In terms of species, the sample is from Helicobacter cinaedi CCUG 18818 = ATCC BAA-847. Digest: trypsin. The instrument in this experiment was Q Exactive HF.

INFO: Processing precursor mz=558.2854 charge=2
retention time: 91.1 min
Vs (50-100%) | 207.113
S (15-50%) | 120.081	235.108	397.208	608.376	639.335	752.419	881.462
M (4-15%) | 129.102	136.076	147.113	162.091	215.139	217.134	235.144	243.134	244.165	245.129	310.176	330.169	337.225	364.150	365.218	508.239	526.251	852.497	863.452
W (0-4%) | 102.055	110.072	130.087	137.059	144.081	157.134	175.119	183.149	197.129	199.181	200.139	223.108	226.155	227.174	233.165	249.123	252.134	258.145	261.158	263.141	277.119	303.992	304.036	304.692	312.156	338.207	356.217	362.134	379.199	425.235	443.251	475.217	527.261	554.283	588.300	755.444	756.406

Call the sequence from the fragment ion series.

Charge 2+ and m/z 558.2854 put the neutral mass of the precursor at 1114.556 Da.

Beginning at water plus a proton (19.018), read the y ions from the C-terminus:
y1 147.113: +128.095 = K
y2 310.176: +163.063 = Y
y3 397.208: +87.032 = S
y4 526.251: +129.043 = E
y5 639.335: +113.084 = L/I
y6 752.419: +113.084 = L/I
y7 881.462: +129.043 = E
From the last y ion up to MH+: 234.10 = tentatively A + Y, or F + S, or H + P, order unknown

b-ion ladder, read starting at the N-terminus, from a single proton (1.007):
b2 235.108: +234.101 = tentatively A + Y, or F + S, or H + P, order unknown
b3 364.150: +129.042 = E

Result: <234.101>ELLESYK, incomplete where a mass is shown. Each L may be isoleucine.

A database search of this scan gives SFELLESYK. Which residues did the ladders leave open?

SF weighs 234.100, for the gap of 234.101.
Total: 1114.555 Da calculated, 1114.556 Da from the precursor.

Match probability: 99%
Annotation: 207.113 a2 | 881.462 y7 | 235.108 b2 | 120.081 imm(F) | 397.208 y3 | 752.419 y6 | 639.335 y5 | 136.076 imm(Y) | 526.251 y4 | 243.134 int(EL) | 147.113 y1 | 863.452 y7-H2O | 129.102 y1-H2O | 364.150 b3 | 310.176 y2 | 508.239 y4-H2O | 215.139 int(EL-CO) | 330.169 int(LES) | 130.087 y1-NH3 | 277.119 int(FE) | 249.123 int(FE-CO) | 227.174 int(LL) | 356.217 int(ELL) | 338.207 int(ELL-H2O) | 312.156 int(LES-H2O) | 199.181 int(LL-CO) | 443.251 int(LLES) | 102.055 imm(E) | 379.199 y3-H2O